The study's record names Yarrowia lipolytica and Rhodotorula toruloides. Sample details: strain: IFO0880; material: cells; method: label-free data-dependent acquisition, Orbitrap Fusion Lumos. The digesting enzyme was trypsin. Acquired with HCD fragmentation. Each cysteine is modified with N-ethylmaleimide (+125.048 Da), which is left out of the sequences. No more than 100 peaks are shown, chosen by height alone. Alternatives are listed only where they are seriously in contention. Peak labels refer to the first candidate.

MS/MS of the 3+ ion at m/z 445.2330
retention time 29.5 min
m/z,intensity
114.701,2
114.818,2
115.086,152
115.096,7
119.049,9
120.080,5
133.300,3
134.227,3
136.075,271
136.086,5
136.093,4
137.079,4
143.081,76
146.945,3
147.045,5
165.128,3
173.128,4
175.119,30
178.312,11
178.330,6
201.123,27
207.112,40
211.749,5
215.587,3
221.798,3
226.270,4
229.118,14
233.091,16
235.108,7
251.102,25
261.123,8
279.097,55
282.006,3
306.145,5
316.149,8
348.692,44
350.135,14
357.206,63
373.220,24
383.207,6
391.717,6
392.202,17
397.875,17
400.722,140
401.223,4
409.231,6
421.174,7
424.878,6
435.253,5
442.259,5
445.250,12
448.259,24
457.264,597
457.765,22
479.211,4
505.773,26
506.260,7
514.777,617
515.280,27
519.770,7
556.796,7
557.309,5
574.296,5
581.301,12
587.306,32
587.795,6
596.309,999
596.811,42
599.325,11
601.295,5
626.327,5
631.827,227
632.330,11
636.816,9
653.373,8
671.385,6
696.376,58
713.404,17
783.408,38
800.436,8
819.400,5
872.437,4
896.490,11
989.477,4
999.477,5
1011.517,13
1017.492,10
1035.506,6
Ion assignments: a2 115.09 | Imm-Y 136.08 | Imm-Y isotope 137.08 | b2 143.08 | internal LS-CO 173.13 | y1 175.12 | internal LS 201.12 | internal AY-CO 207.11 | internal DL 229.12 | internal AY 235.11 | internal YD-CO 251.10 | internal YD 279.10 | b3 306.15 | internal DLS 316.15 | y6-NH3^2 348.69 | internal AYD 350.14 | y6^2 357.21 | y3 373.22 | y7-H2O^2 391.72 | y10^3 397.88 | y7^2 400.72 | y7^2 isotope 401.22 | b4 421.17 | y8-H2O^2 448.26 | y8^2 457.26 | y8^2 isotope 457.77 | internal YDLS 479.21 | y9-H2O^2 505.77 | y9-NH3^2 506.26 | y9^2 514.78 | y9^2 isotope 515.28 | y10-H2O^2 587.31 | y10-NH3^2 587.80 | y10^2 596.31 | y10^2 isotope 596.81 | y5-NH3 599.33 | y11^2 631.83 | y11^2 isotope 632.33 | y6-NH3 696.38 | y6 713.40 | y7-NH3 783.41 | y7 800.44 | y8-NH3 896.49 | y9-NH3 1011.52
Hits:
#1 AAYDLSPSRPTR [0.99]
Mods: none; Monoisotopic mass: 1332.6786 Da; Backbone bonds with an ion: 8 of 11; Organism: Rhodotorula toruloides; Order not shown by the fragments: P7-R9, P10-T11